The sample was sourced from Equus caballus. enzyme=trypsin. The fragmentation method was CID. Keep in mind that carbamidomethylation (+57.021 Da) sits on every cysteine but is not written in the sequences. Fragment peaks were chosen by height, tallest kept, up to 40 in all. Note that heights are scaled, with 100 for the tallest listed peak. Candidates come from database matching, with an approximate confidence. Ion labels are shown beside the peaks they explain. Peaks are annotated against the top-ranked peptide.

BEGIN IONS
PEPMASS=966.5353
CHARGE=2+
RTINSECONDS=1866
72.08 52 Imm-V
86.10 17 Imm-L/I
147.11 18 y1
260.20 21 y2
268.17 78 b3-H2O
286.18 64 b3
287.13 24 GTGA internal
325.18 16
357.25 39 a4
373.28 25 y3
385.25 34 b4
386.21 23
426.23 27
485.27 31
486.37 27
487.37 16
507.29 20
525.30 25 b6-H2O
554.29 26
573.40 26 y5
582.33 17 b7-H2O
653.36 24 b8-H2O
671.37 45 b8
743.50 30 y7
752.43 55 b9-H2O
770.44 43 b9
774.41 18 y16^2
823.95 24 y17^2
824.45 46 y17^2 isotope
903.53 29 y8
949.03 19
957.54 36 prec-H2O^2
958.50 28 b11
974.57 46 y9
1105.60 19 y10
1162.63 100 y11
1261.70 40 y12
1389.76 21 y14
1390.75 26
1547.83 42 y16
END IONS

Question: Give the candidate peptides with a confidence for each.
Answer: VSVVGTGAVGMACAVSILLK
Confidence: very strong

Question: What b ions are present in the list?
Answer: b3, b4, b8, b9 and b11.